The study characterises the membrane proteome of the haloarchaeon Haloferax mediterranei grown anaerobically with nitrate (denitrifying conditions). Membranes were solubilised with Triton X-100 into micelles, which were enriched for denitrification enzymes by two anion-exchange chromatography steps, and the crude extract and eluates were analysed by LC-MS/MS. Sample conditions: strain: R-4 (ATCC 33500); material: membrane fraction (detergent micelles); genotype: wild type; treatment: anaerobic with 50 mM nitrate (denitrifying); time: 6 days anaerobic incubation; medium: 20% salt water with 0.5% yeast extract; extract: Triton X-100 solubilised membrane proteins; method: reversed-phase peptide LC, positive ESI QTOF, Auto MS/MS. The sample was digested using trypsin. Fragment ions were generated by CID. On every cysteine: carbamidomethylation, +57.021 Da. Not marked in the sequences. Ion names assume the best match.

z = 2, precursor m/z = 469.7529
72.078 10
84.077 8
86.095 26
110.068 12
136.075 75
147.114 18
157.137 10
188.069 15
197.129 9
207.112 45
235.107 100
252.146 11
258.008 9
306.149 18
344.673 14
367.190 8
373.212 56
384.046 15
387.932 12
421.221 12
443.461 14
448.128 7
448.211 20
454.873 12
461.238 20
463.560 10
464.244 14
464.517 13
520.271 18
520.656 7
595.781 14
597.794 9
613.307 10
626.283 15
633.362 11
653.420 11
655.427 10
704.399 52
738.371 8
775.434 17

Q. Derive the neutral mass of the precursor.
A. By the relation M = (m/z − 1.00728) × 2, M is 937.491 Da.

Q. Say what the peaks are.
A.
m/z 147.114: y1 +K
m/z 373.212: y3 +PE
m/z 520.271: y4 +F
m/z 633.362: y5 +L
m/z 704.399: y6 +A
m/z 775.434: y7 +A
m/z 235.107: b2 +YA
m/z 306.149: b3 +A
m/z 207.112: a2
m/z 461.238: precursor-NH3++
m/z 86.095: imm. L/I
m/z 136.075: imm. Y

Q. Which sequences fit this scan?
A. YAALFPEK - very strong

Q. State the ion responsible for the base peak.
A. Ion b2 is the peak at m/z 235.107: the first 2 residues (YA), charge 1+.